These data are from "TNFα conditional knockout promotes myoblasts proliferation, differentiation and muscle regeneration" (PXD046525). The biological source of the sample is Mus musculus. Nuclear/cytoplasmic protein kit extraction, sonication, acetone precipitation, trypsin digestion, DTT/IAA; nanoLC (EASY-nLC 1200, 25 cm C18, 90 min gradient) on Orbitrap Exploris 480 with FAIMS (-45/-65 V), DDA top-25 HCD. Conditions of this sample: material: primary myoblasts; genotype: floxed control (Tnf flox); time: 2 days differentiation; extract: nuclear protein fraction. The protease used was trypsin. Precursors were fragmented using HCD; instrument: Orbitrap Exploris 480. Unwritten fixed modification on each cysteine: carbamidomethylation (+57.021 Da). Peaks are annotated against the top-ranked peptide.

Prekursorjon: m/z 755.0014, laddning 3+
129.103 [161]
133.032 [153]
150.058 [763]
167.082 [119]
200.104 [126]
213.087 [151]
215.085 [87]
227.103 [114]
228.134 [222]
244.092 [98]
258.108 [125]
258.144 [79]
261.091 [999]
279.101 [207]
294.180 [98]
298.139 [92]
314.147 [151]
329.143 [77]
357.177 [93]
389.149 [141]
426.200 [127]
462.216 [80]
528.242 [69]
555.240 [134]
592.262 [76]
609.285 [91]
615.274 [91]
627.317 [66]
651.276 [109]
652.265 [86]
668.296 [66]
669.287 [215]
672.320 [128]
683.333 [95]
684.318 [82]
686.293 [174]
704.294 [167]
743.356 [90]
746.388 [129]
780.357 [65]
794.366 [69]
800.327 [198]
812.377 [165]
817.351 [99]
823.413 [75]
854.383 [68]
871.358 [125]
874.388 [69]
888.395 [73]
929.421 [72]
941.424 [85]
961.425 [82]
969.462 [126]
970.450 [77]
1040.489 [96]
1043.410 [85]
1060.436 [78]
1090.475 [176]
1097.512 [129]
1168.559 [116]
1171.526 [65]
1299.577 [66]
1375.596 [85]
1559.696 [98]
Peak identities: 150.058 [y1 +M], 279.101 [y2 +E], 704.294 [y6], 961.425 [y8 +KE], 1090.475 [y9 +E], 1375.596 [y12 +N[Deamidated]GI], 228.134 [b2 +LN], 357.177 [b3 +E], 528.242 [b5 +GN], 615.274 [b6 +S], 817.351 [b8 +AM], 888.395 [b9 +A], 1060.436 [b11 +N[Deamidated]G], 1559.696 [b15], 780.357 [b15^2], 261.091 [y2-H2O], 389.149 [y3-H2O], 668.296 [b7-H2O], 669.287 [b7-NH3], 800.327 [b8-NH3], 871.358 [b9-NH3], 1043.410 [b11-NH3], 200.104 [internal AQ], 227.103 [internal EP], 244.092 [internal NE], 258.108 [internal QE], 258.144 [internal EK], 298.139 [internal PEA], 329.143 [internal EAQ], 426.200 [internal PEAQ], 555.240 [internal PEAQE]
Top candidate: LNEGNSAMAN[Deamidated]GIEKEPEAQEM (confidence 0.90)
PTMs: deamidation on N10 | Chemical formula: C91H147N25O38S2 | Error: +1.9 ppm | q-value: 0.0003 | Protein: Septin-9 (Septin9, Q80UG5) | Organism: Mus musculus | Residues the ladder does not order: L1-N2, G4-N5, A7-M8, N10-G11, K14-E15, P16-Q19